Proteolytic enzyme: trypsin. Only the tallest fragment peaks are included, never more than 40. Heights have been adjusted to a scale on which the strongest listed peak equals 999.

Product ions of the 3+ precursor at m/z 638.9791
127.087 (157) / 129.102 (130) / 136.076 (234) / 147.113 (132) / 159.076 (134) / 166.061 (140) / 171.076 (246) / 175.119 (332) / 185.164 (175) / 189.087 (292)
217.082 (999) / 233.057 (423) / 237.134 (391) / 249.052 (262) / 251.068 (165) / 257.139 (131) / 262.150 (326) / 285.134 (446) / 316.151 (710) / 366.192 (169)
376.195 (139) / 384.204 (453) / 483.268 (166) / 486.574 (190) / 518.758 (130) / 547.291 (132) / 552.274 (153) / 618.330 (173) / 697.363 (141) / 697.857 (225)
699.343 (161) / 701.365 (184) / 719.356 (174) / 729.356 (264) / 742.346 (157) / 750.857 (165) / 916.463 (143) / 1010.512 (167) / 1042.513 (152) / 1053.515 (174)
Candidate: TDVVHFVHTNM[Oxidation]AK[Carbamyl]NSR, probability 90%
Mods: oxidation on M11 and carbamylation on K13 | Monoisotopic mass: 1913.9166 Da | Precursor mass error: -0.6 ppm | Matched intensity: 62% | Protein match: Ras2 (PTSG_04610, F2U7X6) | Species: Salpingoeca rosetta | Neutral mass: 1913.915 Da
Peak annotations: y1 at 175.119 | a2 at 189.087 | b2 at 217.082 | int VH at 237.134 | int HF-CO at 257.139 | y2 at 262.150 | int HF at 285.134 | b3 at 316.151 | y3 at 376.195 | int VHF at 384.204 | int VVHF at 483.268 | b9++ at 518.758 | y4 at 547.291 | b5 at 552.274 | y5 at 618.330 | b6 at 699.343 | y6-CH4SO at 701.365 | y12-NH3++ at 742.346 | y12++ at 750.857 | y8-CH4SO at 916.463 | y9-CH4SO at 1053.515